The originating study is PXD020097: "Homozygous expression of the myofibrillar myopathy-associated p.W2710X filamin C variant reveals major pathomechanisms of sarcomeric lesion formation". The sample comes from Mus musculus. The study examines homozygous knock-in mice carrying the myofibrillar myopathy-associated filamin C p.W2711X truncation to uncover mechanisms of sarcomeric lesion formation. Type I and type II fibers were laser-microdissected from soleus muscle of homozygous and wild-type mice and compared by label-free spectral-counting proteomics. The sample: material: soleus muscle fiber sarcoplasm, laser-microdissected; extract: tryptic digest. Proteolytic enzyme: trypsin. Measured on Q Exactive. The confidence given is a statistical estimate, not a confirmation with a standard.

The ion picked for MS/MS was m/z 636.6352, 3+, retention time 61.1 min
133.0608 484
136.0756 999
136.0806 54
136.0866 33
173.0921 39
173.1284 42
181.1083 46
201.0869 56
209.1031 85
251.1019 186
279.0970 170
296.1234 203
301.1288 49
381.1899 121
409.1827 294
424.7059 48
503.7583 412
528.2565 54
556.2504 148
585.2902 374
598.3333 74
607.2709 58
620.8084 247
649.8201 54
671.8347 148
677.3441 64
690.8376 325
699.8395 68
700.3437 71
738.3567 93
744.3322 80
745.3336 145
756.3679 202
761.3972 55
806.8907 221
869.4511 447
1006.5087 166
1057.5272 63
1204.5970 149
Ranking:
  AEAHFSLIHYAGTVDYN: 99%
PTMs: none
Chemical formula: C87H122N22O27
Precursor mass error: -0.6 ppm
Bond coverage: 11 of 16
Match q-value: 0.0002
Organism: Mus musculus
Observed mass: 1906.884 Da
Annotation:
133.0608 y(1)
296.1234 y(2)
201.0869 b(2)
409.1827 b(4)
556.2504 b(5)
756.3679 b(7)
869.4511 b(8)
1006.5087 b(9)
503.7583 b(9)(2+)
585.2902 b(10)(2+)
620.8084 b(11)(2+)
699.8395 b(13)(2+)
806.8907 b(15)(2+)
279.0970 y(2)-17
738.3567 b(7)-18
690.8376 b(13)-18(2+)
173.0921 a(2)
381.1899 a(4)
528.2565 a(5)
181.1083 int. AH-28
209.1031 int. AH
301.1288 int. HY
136.0756 imm Y
700.3437 b(13)(2+)+i